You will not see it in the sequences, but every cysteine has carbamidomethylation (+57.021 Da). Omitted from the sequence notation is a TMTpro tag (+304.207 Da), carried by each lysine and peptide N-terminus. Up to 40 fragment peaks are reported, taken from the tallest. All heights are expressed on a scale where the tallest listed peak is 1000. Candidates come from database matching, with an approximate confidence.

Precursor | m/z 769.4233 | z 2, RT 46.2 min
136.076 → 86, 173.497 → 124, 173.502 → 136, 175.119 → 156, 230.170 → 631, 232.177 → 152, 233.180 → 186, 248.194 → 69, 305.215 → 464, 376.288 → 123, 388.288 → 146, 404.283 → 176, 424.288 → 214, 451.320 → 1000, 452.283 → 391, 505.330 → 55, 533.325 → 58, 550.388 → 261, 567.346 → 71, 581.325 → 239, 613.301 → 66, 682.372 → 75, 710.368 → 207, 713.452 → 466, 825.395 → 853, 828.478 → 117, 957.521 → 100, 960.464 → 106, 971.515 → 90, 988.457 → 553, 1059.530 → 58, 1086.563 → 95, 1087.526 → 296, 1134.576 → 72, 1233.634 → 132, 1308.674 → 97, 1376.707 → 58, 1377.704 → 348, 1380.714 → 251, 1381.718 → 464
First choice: FEEDYVK
Reliability: 99%
Modified residues: only the fixed ones | Theoretical neutral mass: 1536.8321 Da | Mass error: -0.0 ppm | Bond coverage: 6 of 6 | Protein: Sulfotransferase 1 family member D1 (Sult1d1, G3V9R3) | Organism: Rattus norvegicus
Fragment matches: 136.076 -> imm Y, 305.215 -> cleaved tag, 424.288 -> a1, 451.320 -> y1, 452.283 -> b1, 550.388 -> y2, 581.325 -> b2, 682.372 -> a3, 710.368 -> b3, 713.452 -> y3, 825.395 -> b4, 828.478 -> y4, 957.521 -> y5, 960.464 -> a5, 988.457 -> b5, 1059.530 -> a6, 1086.563 -> y6, 1087.526 -> b6

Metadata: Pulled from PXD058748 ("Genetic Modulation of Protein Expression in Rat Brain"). Taxonomy: Rattus norvegicus. Sample details: material: whole brain. enzyme=trypsin. Mass spectrometer Orbitrap Fusion, fragmentation HCD.